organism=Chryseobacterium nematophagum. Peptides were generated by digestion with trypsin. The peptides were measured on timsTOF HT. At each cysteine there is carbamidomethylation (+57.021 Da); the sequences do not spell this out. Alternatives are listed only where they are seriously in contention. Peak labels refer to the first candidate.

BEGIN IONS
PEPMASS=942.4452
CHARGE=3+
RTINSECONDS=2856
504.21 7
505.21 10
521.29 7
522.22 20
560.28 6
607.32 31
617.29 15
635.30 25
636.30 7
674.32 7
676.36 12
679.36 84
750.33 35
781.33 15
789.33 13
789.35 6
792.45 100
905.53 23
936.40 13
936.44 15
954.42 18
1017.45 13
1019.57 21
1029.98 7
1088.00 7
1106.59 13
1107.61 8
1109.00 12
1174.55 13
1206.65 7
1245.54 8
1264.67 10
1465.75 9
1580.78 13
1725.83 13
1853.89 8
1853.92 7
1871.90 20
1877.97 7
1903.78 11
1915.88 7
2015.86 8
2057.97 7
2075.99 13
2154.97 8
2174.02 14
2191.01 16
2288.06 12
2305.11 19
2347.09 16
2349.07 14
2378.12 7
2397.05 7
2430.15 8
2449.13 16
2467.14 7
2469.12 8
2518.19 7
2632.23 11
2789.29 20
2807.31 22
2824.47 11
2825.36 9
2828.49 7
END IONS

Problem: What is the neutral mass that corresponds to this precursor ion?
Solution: The calculation (m/z − 1.00728) × 3 returns 2824.314 Da.

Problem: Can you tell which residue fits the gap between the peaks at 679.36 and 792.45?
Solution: A residue mass of 113.08, that of leucine or isoleucine (L/I), matches the observed gap of 113.09.

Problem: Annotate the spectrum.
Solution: {"792.45": "y8+", "679.36": "y7+", "750.33": "b6+", "635.30": "b5+", "905.53": "y9+", "1019.57": "y10+", "1871.90": "y18+", "522.22": "b4+", "954.42": "b8+", "2449.13": "y23-H2O+", "2191.01": "y21+", "617.29": "b5-H2O+", "1725.83": "y17-H2O+", "2075.99": "y20+", "1580.78": "y16+", "936.40": "b8-H2O+", "676.36": "y14++", "1903.78": "b17-NH3+", "1264.67": "y13+", "1465.75": "y15+", "1245.54": "b10+", "2015.86": "b18-H2O+", "1853.89": "y18-H2O+", "521.29": "y5+", "504.21": "b4-H2O+", "1029.98": "y20-NH3++", "2057.97": "y20-H2O+", "2467.14": "y23+"}

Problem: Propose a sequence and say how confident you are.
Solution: ETQYLDGFQYDNSGTSNILASSSSLK (confidence 0.99)

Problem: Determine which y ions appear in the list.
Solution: y5, y7, y8, y9, y10, y13, y14, y15, y16, y18, y20, y21 and y23.